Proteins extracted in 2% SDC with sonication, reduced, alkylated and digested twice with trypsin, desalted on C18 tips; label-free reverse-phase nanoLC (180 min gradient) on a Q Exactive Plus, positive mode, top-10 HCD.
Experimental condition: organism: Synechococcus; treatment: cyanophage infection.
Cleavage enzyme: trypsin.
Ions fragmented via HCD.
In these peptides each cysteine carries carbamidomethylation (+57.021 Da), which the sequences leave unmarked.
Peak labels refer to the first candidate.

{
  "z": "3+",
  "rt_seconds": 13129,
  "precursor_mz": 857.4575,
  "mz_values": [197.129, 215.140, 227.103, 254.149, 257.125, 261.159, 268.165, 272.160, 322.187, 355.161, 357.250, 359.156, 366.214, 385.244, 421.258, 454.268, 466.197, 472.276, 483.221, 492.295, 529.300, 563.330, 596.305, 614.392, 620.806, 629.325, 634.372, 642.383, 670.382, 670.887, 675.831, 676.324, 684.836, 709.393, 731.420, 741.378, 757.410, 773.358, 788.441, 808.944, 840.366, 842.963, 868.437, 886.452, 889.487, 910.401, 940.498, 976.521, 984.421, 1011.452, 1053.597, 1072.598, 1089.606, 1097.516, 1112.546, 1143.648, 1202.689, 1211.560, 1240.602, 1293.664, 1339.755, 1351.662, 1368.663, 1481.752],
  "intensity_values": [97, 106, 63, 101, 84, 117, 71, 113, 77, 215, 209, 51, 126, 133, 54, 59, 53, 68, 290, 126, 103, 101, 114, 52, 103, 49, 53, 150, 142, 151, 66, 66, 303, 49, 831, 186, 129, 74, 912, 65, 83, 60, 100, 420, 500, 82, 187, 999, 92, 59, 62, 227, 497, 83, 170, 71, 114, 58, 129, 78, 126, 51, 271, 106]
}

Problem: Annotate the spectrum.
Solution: 322.187 is y2 +FR, 421.258 is y3 +V, 492.295 is y4 +A, 563.330 is y5 +A, 634.372 is y6 +A, 731.420 is y7 +P, 366.214 is y7++, 788.441 is y8 +G, 889.487 is y9 +T, 976.521 is y10 +S, 1089.606 is y11 +L, 1202.689 is y12 +L, 215.140 is b2 +IT, 272.160 is b3 +G, 385.244 is b4 +I, 472.276 is b5 +S, 529.300 is b6 +G, 642.383 is b7 +L, 757.410 is b8 +D, 886.452 is b9 +E, 1112.546 is b11 +PE, 1240.602 is b12 +Q, 1368.663 is b13 +Q, 1481.752 is b14 +L, 197.129 is b2-H2O, 254.149 is b3-H2O, 454.268 is b5-H2O, 868.437 is b9-H2O, 357.250 is a4, 227.103 is internal EP, 257.125 is internal QQ, 355.161 is internal PEQ, 483.221 is internal PEQQ, 596.305 is internal PEQQL, 709.393 is internal PEQQLL

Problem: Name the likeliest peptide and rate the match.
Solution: ITGISGLDEPEQQLLSTGPAAAVFR [very high]

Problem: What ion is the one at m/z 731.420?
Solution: Identity of m/z 731.420: y7 - the last 7 residues (PAAAVFR), charge 1+.

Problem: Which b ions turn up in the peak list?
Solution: b2, b3, b4, b5, b6, b7, b8, b9, b11, b12, b13 and b14.